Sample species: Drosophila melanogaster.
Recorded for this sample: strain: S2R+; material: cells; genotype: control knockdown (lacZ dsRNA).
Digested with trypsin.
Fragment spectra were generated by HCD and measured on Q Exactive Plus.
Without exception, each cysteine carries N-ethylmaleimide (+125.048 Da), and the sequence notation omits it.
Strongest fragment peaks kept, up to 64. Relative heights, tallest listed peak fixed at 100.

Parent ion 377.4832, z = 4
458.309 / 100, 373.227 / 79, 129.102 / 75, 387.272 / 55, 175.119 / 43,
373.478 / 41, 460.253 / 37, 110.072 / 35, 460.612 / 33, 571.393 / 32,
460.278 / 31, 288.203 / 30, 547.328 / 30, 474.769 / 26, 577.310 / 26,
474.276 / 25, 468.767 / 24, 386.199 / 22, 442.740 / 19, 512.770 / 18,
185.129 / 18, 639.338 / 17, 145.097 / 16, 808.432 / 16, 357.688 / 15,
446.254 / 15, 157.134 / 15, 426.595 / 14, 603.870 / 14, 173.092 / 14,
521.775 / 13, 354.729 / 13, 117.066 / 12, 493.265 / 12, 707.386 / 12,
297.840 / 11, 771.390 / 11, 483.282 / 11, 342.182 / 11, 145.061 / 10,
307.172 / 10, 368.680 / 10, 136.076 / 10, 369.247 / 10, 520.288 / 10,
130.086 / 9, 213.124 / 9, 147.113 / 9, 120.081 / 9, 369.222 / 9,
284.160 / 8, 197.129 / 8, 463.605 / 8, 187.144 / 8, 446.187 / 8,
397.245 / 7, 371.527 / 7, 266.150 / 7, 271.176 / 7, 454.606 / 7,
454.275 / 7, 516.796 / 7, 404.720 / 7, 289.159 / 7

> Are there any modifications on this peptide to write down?
Modifications to report: none.

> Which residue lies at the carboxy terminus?
Arginine, i.e. R.

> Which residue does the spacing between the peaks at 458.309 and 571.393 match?
Gap: 113.084 | Match: leucine or isoleucine (L/I) | Residue mass: 113.084

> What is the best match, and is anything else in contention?
1) KTAIKQEHLAVLR | 99%

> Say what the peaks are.
- 175.119: y1
- 288.203: y2
- 387.272: y3
- 458.309: y4
- 571.393: y5
- 354.729: y6++
- 483.282: y8++
- 547.328: y9++
- 603.870: y10++
- 426.595: y11+++
- 460.278: y12+++
- 468.767: b8++
- 271.176: y2-NH3
- 474.276: y8-H2O++
- 474.769: y8-NH3++
- 213.124: b2-NH3
- 284.160: b3-NH3
- 397.245: b4-NH3
- 460.253: b8-NH3++
- 516.796: b9-NH3++
- 373.227: prec-NH3++++
- 145.097: int. TA-CO
- 157.134: int. AI-CO
- 173.092: int. TA
- 185.129: int. AI
- 110.072: imm(H)
- 373.478: prec-NH3++++ 13C
- 460.612: y12+++ 13C